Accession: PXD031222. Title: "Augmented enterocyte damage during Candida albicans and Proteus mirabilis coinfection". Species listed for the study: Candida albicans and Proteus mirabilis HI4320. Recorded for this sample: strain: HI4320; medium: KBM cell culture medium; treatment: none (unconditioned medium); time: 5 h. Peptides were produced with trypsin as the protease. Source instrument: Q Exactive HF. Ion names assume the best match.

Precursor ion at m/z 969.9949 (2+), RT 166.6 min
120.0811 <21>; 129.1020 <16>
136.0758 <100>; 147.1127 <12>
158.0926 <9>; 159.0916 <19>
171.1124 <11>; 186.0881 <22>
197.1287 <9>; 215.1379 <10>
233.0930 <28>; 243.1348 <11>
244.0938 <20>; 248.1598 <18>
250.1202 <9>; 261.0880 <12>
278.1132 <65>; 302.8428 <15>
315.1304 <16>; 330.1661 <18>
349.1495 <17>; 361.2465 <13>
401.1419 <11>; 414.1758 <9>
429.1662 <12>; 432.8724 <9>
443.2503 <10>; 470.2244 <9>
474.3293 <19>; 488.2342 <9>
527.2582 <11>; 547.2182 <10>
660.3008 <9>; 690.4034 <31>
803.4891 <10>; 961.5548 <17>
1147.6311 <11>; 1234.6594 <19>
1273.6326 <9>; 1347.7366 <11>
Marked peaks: 129.1020 y1-H2O, 136.0758 imm Y, 147.1127 y1, 158.0926 int(NA-CO), 159.0916 imm W, 186.0881 int(NA), 197.1287 int(LT-H2O), 215.1379 int(LT), 243.1348 int(EL), 244.0938 int(NE), 248.1598 y2, 250.1202 a2, 261.0880 b2-NH3, 278.1132 b2, 315.1304 int(ANE), 330.1661 int(ELS), 349.1495 b3, 361.2465 y3, 443.2503 int(ISEL), 474.3293 y4, 690.4034 y6, 803.4891 y7, 961.5548 y9, 1147.6311 y10, 1234.6594 y11, 1347.7366 y12
ID: YNANELSWSAISELLTK (prob. 0.99)
Modifications: none
Molecular formula: C87H135N21O29
Calculated mass: 1937.9735 Da
Intensity explained: 75%
Bonds covered: 12 of 16
Source protein: Histidine biosynthesis bifunctional protein HisB (hisB, B4ET01)
Residues: 148-164
Precursor neutral mass: 1937.975 Da
Residues the ladder does not order: Y1-N2, N4-E5, S9-A10, S12-E13